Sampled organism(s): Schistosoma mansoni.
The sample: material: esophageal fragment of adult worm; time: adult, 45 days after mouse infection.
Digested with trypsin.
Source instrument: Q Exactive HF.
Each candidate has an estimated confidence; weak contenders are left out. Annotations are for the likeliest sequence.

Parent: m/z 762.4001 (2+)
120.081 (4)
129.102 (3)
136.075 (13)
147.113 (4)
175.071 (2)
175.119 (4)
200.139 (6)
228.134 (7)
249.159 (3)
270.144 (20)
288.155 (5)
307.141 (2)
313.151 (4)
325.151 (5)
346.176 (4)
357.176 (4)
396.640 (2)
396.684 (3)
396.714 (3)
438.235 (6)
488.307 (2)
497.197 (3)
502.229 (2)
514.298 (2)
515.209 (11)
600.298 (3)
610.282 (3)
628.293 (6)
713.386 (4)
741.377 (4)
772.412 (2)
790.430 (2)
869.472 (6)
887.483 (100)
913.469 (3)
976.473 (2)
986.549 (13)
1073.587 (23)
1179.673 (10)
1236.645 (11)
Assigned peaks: {"147.113": "y1", "488.307": "y4", "790.430": "y7", "887.483": "y8", "986.549": "y9", "1073.587": "y10", "1236.645": "y11", "175.071": "b2", "288.155": "b3", "129.102": "y1-H2O", "772.412": "y7-H2O", "869.472": "y8-H2O", "270.144": "b3-H2O", "313.151": "internal PNT", "515.209": "internal PNTSD", "628.293": "internal PNTSDL", "136.075": "imm(Y)"}
Best match: SSLYSVPNTSDLLK
ID confidence: near certain
Runners-up: -
Modifications: none
Calculated mass: 1522.7879 Da
Share of listed intensity explained: 72%
Backbone bonds with an ion: 8 of 13
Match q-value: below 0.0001
Source protein: Sec24-related C, d (G4VKC5)
Residues: 226-239
Taxon: Schistosoma mansoni
Residues whose order the peaks leave open: N8-S10, D11-L13